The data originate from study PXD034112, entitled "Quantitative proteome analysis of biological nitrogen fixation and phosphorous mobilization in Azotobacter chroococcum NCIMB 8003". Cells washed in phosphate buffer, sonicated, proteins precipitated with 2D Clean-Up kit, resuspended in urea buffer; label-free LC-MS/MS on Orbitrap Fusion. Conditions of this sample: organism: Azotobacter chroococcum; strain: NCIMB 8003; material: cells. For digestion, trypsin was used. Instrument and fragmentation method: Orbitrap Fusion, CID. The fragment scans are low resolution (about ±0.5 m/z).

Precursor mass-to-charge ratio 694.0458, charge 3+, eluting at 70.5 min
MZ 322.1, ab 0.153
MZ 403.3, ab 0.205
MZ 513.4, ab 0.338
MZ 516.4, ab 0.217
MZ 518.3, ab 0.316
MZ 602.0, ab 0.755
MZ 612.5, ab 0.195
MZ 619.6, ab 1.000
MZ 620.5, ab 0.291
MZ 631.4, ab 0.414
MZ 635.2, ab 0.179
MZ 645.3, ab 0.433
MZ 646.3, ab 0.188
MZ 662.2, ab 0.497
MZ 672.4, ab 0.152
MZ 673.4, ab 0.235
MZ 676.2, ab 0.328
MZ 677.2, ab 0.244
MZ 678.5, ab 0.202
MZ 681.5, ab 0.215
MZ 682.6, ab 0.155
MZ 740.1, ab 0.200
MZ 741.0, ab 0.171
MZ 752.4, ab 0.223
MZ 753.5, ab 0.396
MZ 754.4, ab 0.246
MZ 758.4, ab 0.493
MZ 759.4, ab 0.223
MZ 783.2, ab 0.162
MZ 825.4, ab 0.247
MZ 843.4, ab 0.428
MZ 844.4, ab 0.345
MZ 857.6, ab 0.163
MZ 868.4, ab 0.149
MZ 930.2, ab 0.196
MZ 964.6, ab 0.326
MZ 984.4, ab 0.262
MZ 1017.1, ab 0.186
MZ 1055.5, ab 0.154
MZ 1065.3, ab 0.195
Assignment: ADSLSQAGLPDPAVLEIQQK [99%]
Theoretical neutral mass: 2079.0848 Da
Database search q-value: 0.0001
Neutral mass: 2079.116 Da
What each peak is:
403.3	y3
513.4	y9^2+
516.4	y4
602.0	b6
612.5	b13^2+
619.6	y11^2+
645.3	y5
646.3	y5 M+1
662.2	b14^2+
673.4	b7
676.2	y12^2+
740.1	y14^2+
758.4	y6
759.4	y6 M+1
783.2	b16^2+
825.4	b9-H2O
843.4	b9
857.6	y7
1055.5	b11